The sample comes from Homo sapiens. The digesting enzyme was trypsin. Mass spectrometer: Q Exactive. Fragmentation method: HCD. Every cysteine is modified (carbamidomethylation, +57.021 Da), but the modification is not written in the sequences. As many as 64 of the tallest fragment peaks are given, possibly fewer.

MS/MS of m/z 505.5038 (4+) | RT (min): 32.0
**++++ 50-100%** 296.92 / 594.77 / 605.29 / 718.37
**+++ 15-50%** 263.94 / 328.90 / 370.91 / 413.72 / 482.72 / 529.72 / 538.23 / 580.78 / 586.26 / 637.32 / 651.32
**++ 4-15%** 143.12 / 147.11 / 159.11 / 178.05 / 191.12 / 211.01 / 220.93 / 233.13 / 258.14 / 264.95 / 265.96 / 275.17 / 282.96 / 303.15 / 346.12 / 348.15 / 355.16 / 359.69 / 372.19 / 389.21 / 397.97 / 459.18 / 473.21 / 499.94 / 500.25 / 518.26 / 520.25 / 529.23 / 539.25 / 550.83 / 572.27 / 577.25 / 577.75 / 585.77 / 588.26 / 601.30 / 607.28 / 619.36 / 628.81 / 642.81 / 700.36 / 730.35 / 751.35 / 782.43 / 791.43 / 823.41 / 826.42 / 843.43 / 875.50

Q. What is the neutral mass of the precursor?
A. With 1.00728 as the proton mass, (m/z − 1.00728) × 4 = 2017.986 Da.

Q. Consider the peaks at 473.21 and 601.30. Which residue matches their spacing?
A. The difference is 128.09, which corresponds to lysine (K), residue mass 128.09.

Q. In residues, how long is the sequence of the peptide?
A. It contains 17 residues.

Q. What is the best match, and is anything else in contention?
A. {"SNRDKECGQLLISENQK": "99%"}

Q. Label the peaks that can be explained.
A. y(5) at 605.29, b(10)^2 at 594.77, y(6) at 718.37, b(9)^2 at 538.23, b(11)^2 at 651.32, b(10)-NH3^2 at 586.26, b(9)-NH3^2 at 529.72, y(3) at 389.21, y(4) at 518.26, b(10)-H2O^2 at 585.77, b(11)-NH3^2 at 642.81, y(1) at 147.11, b(6) at 730.35, y(2)-NH3 at 258.14, y(5)-NH3 at 588.26, b(4) at 473.21, y(4)-H2O at 500.25, int CGQ at 346.12, y(3)-NH3 at 372.19, y(6)^2 at 359.69, b(5) at 601.30, y(2) at 275.17, y(5)^2 at 303.15, y(6)-H2O at 700.36, int SENQ at 459.18, b(9)-H2O^2 at 529.23